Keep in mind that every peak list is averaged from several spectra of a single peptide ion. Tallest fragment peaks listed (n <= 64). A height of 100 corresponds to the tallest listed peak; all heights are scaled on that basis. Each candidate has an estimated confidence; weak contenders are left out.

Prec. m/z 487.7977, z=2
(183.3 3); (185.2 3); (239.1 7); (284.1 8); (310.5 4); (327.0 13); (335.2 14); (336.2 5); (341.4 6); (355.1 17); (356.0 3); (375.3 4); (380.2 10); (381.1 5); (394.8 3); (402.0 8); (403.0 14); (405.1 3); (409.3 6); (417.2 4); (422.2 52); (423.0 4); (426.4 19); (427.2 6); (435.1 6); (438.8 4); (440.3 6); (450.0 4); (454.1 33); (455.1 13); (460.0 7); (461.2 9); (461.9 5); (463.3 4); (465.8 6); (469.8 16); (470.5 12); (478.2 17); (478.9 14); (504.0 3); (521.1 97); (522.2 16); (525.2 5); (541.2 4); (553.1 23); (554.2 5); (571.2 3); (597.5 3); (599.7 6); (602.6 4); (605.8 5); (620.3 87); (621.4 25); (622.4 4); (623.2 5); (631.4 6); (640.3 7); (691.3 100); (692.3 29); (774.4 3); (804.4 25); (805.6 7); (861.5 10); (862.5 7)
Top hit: LGIAVVSTSK
Estimated confidence: 99%
Elemental formula: C43H79N11O14
Calculated mass: 973.5808 Da
Share of listed intensity explained: 70%
Backbone bonds with an ion: 7 of 9
From protein: Small ribosomal subunit protein uS8 (rpsH, P0A7W7)
Location: 99-108
Protein's organism: Escherichia coli
Assignments: [(284.1, "b3"), (335.2, "y3"), (355.1, "b4"), (356.0, "b4 M+1"), (403.0, "y8^2"), (405.1, "y4-NH3"), (422.2, "y4"), (454.1, "b5"), (455.1, "b5 M+1"), (478.9, "prec-H2O^2"), (521.1, "y5"), (522.2, "y5 M+1"), (553.1, "b6"), (554.2, "b6 M+1"), (620.3, "y6"), (621.4, "y6 M+1"), (640.3, "b7"), (691.3, "y7"), (692.3, "y7 M+1"), (804.4, "y8"), (805.6, "y8 M+1"), (861.5, "y9"), (862.5, "y9 M+1")]

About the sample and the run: The sample comes from Escherichia coli. Fragmentation by CID. The fragment scans are low resolution (about ±0.5 m/z).